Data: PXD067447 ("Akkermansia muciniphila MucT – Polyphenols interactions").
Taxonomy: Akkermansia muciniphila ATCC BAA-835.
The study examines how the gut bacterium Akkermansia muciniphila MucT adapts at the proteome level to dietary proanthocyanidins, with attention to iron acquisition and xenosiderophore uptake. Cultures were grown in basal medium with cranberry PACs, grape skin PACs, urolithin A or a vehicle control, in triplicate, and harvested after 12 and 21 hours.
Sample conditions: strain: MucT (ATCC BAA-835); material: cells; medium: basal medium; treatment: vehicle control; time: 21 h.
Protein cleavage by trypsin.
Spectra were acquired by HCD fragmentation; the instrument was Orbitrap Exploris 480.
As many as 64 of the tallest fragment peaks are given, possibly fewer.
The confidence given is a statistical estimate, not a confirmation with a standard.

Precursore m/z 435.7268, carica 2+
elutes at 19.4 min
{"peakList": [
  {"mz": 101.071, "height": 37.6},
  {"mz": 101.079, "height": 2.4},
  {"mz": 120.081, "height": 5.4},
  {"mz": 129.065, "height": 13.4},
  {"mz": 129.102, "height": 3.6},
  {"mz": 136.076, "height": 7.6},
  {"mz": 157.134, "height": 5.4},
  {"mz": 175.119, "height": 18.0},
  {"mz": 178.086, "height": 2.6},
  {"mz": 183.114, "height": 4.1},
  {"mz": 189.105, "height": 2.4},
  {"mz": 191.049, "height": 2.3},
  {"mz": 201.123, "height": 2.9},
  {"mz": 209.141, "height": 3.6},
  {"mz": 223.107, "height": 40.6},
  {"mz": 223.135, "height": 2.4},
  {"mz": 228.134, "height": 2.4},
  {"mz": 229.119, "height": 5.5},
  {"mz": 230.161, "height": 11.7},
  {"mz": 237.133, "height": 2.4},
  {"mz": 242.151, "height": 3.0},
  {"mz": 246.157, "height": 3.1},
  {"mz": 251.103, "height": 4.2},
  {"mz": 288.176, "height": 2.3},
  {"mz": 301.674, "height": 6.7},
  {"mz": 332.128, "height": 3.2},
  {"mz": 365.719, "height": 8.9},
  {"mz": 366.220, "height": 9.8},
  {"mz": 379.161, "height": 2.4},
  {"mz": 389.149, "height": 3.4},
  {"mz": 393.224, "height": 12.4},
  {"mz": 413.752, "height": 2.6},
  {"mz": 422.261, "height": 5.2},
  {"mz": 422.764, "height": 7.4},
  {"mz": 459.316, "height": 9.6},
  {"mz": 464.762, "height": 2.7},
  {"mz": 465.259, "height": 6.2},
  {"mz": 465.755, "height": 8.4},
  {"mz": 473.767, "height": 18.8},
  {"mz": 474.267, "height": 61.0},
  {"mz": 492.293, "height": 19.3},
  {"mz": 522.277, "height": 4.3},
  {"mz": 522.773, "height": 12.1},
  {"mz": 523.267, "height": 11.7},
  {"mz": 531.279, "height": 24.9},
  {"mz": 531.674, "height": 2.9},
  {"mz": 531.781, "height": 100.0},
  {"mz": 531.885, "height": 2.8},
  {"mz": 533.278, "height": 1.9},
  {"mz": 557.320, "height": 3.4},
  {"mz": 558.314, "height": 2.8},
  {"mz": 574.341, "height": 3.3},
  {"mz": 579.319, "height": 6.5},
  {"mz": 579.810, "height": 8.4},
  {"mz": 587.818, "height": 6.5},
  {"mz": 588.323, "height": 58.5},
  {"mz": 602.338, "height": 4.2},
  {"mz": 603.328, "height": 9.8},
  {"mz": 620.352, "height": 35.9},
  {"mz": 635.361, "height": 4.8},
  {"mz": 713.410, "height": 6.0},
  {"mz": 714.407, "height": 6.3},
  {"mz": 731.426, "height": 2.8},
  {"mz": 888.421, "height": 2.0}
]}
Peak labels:
ion	m/z
y_1+ +R	175.119
y_2+ +A	246.157
y_3+ +F	393.224
y_4+ +V	492.293
y_5+ +Q	620.352
b_2+ +SY	251.103
b_3+ +Q	379.161
y_5-NH3+	603.328
a_2+	223.107
Imm-Q	101.071
Imm-F	120.081
Imm-Y	136.076
Interpretation: SYQVFAR (prob. 99%)
Modified residues: none
Calculated mass: 869.4396 Da
Bonds covered: 5 of 6
Protein's organism: Akkermansia muciniphila
Observed mass: 869.439 Da
Order not shown by the fragments: S1-Y2